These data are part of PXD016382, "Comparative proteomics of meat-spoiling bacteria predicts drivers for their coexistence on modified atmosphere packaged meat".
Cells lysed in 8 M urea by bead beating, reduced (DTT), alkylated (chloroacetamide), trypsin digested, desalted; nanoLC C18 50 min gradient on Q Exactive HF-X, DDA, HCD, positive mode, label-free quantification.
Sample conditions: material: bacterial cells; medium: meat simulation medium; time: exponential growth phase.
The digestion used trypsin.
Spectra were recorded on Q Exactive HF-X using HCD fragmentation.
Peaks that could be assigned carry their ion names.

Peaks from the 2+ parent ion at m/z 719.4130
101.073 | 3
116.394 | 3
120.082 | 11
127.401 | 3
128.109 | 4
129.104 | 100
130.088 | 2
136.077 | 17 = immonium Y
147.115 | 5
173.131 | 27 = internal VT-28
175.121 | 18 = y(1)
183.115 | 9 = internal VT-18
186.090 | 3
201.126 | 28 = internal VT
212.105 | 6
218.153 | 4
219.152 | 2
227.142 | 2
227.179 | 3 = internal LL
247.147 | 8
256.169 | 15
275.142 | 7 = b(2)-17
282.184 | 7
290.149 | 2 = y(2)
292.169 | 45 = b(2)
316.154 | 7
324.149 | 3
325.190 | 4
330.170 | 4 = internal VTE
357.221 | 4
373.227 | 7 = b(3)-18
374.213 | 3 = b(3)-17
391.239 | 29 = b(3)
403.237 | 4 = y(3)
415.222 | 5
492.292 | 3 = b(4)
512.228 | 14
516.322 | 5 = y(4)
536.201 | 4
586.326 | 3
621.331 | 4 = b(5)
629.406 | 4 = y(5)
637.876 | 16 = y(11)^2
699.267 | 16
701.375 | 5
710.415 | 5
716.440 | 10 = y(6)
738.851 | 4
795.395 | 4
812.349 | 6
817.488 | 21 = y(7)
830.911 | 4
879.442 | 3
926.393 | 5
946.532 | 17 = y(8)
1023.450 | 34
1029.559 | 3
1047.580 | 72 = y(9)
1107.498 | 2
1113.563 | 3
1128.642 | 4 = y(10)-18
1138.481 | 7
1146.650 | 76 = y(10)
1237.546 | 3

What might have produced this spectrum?
YKVTETSLLLDR
Probability correct: 0.99

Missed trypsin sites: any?
The chain stayed uncut after K2, which makes 1.